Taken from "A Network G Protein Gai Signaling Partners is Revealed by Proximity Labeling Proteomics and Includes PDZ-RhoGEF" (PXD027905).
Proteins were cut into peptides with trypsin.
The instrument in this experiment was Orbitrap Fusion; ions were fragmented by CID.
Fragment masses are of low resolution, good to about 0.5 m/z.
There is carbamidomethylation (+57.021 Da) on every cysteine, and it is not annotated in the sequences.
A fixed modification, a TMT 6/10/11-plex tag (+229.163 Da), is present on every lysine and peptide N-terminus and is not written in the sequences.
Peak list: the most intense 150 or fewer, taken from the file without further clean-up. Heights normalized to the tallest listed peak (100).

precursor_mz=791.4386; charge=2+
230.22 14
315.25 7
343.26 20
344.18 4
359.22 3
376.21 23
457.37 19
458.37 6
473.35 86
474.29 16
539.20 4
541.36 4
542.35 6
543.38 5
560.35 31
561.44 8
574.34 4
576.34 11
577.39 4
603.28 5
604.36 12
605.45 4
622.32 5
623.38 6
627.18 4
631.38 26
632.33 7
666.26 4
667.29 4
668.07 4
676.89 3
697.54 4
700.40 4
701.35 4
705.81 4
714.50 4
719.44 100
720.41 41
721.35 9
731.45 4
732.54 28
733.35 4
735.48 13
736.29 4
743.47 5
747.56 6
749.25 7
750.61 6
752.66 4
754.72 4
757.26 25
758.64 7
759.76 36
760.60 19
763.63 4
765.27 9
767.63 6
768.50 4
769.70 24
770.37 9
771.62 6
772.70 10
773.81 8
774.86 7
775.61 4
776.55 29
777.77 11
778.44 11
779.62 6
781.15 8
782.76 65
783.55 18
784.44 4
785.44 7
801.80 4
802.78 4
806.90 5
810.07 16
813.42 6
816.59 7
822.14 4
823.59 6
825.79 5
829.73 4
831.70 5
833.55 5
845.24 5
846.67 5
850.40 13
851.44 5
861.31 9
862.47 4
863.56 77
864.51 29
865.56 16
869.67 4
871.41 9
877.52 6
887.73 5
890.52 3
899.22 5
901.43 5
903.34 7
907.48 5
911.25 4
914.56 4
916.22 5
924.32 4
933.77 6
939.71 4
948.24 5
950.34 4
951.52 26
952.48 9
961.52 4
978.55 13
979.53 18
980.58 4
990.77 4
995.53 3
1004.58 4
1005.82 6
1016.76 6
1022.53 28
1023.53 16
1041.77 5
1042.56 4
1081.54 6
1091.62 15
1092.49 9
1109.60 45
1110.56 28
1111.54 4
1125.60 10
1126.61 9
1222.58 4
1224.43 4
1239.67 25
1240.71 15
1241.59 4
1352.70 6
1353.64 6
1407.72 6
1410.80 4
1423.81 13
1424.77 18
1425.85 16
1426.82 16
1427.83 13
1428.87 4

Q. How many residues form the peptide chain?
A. 10 residues.

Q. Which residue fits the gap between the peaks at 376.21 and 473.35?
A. The match is proline (P): gap 97.14, residue mass 97.05.

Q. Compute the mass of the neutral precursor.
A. Neutral mass = 2 × (m/z − 1.00728) = 1580.863 Da.

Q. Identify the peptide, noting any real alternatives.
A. LNFDMTASPK
Certainty: secure

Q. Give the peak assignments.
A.
315.25 a1
343.26 b1
376.21 y1
457.37 b2
458.37 b2 iso1
473.35 y2
474.29 y2 iso1
542.35 y3-18
560.35 y3
561.44 y3 iso1
576.34 a3
604.36 b3
605.45 b3 iso1
631.38 y4
632.33 y4 iso1
701.35 b4-18
714.50 y5-18
719.44 b4
720.41 b4 iso1
732.54 y5
733.35 y5 iso1
782.76 parent-18^2+
850.40 b5
851.44 b5 iso1
863.56 y6
864.51 y6 iso1
951.52 b6
952.48 b6 iso1
961.52 y7-17
978.55 y7
1004.58 b7-18
1022.53 b7
1023.53 b7 iso1
1091.62 b8-18
1092.49 b8-18 iso1
1109.60 b8
1110.56 b8 iso1
1125.60 y8
1126.61 y8 iso1
1239.67 y9
1240.71 y9 iso1

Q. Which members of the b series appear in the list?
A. b1, b2, b3, b4, b5, b6, b7 and b8.